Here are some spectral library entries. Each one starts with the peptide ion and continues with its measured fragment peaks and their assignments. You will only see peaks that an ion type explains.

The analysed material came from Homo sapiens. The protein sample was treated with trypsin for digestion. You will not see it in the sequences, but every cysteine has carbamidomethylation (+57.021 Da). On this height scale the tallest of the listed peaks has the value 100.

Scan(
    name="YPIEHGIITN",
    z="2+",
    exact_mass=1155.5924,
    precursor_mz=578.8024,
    peaks=[(217.078,9.3,"y2-NH3"),(234.107,23.3,"y2"),(261.123,27.4,"b2"),(421.255,20.4,"int. HGII"),(503.772,13.7,"b9-H2O(2+)"),(569.798,12.2,"precursor-H2O(2+)"),(654.353,26.4,"y6"),(783.386,11.4,"y7"),(896.488,60.4,"y8"),(923.496,92.8,"b8"),(924.500,100.0,"b8+i"),(993.536,28.5,"y9"),(1006.542,45.4,"b9-H2O"),(1024.538,34.3,"b9")]
)
Probability correct: 99%